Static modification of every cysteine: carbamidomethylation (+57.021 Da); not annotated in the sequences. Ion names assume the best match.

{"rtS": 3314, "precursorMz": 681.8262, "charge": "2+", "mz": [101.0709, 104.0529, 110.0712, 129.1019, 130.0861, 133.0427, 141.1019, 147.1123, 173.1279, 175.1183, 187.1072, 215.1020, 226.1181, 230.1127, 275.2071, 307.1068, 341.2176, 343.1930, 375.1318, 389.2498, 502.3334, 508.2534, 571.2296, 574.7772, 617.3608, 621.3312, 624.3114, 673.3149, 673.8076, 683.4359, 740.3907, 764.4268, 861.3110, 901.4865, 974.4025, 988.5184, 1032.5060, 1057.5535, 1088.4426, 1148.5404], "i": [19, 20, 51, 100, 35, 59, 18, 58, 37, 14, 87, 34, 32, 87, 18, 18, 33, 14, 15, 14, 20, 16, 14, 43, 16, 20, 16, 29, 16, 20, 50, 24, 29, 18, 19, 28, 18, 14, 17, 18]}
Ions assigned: y1 +K = 147.1123, y2 +K = 275.2071, y3 +N = 389.2498, y4 +L = 502.3334, y5 +D = 617.3608, y6 +F = 764.4268, y7 +H = 901.4865, y8 +S = 988.5184, y9 +C = 1148.5404, y9^2 = 574.7772, y10^2 +V = 624.3114, b2 +DV = 215.1020, b3 +C = 375.1318, b7 = 861.3110, b8 +L = 974.4025, b9 +N = 1088.4426, y1-H2O = 129.1019, y1-NH3 = 130.0861, a2 = 187.1072, p-NH3^2 = 673.3149, Imm-H = 110.0712, Imm-C(cam) = 133.0427
Leading candidate: DVCSHFDLNKK - 0.99
Theoretical neutral mass: 1361.6398 Da | Matched intensity: 62% | Bond coverage: 10 of 10 | From protein: Nucleolar pre-ribosomal-associated protein 1 (URB1, O60287) | Organism: Homo sapiens | Measured neutral mass: 1361.638 Da | Order not fixed by the main ion series: none

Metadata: Taxonomy: Homo sapiens. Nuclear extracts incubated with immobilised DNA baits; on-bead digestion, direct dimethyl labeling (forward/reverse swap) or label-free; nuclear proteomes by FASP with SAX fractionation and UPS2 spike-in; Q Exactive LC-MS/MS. Recorded for this sample: strain: K562; treatment: none (nuclear proteome); extract: nuclear extract, FASP digest; method: label-free, SAX fractionation; fraction: SAX pH 11. Proteins were digested with trypsin. Fragmentation was carried out by HCD.